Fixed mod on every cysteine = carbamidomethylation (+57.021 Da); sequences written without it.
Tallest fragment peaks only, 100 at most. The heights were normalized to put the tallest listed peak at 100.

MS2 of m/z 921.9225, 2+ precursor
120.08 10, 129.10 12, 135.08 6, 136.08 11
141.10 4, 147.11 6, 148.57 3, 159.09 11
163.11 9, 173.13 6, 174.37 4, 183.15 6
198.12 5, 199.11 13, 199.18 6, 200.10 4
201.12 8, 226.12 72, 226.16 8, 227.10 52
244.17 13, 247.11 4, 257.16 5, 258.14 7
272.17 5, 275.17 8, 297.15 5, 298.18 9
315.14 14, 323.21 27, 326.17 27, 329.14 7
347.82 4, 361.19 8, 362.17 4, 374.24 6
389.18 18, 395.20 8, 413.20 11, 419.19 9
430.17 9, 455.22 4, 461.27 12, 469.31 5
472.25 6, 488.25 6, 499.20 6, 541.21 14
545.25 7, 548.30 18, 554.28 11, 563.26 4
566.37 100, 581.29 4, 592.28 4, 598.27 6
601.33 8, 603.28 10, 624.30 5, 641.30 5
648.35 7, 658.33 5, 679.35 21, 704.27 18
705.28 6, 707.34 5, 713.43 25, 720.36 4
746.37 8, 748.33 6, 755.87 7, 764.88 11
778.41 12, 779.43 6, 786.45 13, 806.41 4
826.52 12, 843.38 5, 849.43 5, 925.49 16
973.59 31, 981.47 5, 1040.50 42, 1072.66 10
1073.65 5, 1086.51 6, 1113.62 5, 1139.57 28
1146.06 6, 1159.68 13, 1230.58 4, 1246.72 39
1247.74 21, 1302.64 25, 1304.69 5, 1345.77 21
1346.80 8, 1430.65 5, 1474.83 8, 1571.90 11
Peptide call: CTAPQ(-nh3)YVDFVMSSVQK - high, 90%
Modifications: ammonia loss on Q5; Chemical formula: C81H123N19O26S2; Calculated mass: 1841.8328 Da; Precursor mass error: -1.3 ppm; Intensity explained: 25%; Bond coverage: 13 of 15; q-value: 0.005; Source protein: MOB kinase activator 2 (MOB2, Q70IA6); Residues: 105-120; Taxon: Homo sapiens; Order taken from the database: C1-A3
Fragment ions:
Imm-F	120.08
y1-H2O	129.10
Imm-Y	136.08
y1	147.11
y2-H2O	257.16
y2-NH3	258.14
y2	275.17
internal-VDF	362.17
y3	374.24
b4	430.17
y4	461.27
b5	541.21
y5	548.30
y6	679.35
b6	704.27
y12(2+)	707.34
y13(2+)	755.87
y7	778.41
y8	925.49
y9	1040.50
y10	1139.57
y11	1302.64

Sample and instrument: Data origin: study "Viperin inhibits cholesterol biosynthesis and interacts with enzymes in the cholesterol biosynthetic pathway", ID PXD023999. Taxon: Homo sapiens. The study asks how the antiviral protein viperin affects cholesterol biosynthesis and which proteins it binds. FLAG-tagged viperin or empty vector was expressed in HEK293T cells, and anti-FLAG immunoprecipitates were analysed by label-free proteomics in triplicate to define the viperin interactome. Recorded for this sample: strain: HEK293T; material: cells; genotype: 3x-FLAG empty vector; treatment: anti-FLAG pull-down; extract: anti-FLAG immunoprecipitation. The digest was prepared with trypsin. The instrument was Orbitrap Fusion, and the fragmentation method was HCD.